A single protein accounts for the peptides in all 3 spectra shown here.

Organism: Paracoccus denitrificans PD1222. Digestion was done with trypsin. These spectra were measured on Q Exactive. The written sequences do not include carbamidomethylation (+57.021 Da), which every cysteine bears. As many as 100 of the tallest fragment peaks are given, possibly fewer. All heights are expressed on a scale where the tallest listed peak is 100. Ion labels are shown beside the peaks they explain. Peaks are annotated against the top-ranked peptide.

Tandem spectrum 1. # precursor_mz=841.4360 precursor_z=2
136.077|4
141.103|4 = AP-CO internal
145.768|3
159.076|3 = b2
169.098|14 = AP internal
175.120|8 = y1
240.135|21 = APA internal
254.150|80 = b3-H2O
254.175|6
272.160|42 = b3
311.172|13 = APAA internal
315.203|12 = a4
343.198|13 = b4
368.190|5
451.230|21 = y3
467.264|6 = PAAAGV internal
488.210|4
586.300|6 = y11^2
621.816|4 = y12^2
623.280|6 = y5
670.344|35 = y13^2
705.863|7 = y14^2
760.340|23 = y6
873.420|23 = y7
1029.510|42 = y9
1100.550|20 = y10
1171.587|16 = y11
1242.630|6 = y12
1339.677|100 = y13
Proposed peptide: GTLAPAAAGVIHGDFER, probability 99%

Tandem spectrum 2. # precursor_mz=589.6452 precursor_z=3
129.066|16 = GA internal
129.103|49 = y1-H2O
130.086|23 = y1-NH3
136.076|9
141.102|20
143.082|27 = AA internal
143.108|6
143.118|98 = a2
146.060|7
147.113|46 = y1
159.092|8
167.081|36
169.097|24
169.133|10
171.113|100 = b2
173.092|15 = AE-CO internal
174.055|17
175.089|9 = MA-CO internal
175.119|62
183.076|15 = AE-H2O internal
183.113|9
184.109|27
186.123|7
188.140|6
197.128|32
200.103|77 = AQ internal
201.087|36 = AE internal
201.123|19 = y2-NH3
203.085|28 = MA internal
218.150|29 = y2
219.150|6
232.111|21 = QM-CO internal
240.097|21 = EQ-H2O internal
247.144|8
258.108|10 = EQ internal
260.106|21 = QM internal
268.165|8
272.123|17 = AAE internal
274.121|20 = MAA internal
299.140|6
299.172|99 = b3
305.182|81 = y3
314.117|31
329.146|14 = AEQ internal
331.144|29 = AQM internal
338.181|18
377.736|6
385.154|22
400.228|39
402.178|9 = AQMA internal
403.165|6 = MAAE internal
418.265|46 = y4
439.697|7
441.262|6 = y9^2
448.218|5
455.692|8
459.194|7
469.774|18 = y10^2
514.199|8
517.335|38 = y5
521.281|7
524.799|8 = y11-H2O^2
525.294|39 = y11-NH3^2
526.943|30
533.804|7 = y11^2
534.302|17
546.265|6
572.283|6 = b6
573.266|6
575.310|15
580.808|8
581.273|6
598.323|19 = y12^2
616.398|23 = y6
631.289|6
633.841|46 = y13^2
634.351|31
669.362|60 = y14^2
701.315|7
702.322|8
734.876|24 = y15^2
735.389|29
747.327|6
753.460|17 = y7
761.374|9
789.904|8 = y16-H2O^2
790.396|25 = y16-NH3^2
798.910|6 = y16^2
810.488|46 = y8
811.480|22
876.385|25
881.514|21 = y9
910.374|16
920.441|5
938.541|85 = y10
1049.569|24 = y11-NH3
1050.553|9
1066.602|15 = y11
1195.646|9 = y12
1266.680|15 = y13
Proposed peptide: VAQMAAEQGAGHVVISAK, probability 99%

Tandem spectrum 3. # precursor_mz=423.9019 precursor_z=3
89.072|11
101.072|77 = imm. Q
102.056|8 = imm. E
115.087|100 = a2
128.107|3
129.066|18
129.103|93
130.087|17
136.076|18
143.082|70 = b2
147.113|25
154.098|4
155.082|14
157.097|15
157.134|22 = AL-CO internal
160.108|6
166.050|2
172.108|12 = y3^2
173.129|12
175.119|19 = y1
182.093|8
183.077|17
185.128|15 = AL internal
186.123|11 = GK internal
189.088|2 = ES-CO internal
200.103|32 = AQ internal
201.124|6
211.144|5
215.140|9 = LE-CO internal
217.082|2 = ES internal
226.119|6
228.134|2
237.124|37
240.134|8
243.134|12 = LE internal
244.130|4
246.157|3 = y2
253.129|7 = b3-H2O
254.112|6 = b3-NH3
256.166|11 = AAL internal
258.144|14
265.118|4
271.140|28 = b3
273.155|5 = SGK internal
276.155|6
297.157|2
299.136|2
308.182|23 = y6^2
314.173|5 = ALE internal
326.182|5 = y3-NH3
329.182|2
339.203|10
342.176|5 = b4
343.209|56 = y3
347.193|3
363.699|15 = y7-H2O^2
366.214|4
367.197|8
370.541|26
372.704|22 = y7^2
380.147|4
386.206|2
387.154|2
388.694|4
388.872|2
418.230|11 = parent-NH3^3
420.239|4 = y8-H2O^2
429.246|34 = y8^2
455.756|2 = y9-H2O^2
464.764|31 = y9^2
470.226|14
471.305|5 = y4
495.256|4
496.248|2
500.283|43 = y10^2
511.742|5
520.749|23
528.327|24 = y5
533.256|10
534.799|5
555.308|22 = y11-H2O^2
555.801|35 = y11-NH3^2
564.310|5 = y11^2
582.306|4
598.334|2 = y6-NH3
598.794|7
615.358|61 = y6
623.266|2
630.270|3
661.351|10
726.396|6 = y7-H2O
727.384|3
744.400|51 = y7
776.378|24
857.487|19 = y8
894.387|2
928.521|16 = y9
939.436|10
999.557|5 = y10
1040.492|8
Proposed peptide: AAQAALESGKPAR, probability 99%
Probable second peptide in the scan: AGVTYDKDAAEK/3 at m/z 423.21, with b2 = 129.066, y1 = 147.113, b3 = 228.134, y2 = 276.155, b4 = 329.182, y3 = 347.193, y5 = 533.256, y6 = 661.351, y7 = 776.378, y9 = 1040.492

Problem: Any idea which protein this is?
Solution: Ribosome-binding ATPase YchF (ychF, A1AYV4).

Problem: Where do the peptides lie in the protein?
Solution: AAQAALESGKPAR (168-180), VAQMAAEQGAGHVVISAK (224-241), GTLAPAAAGVIHGDFER (300-316).

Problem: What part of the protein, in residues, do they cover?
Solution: covered=48; length=365 residues; coverage=13%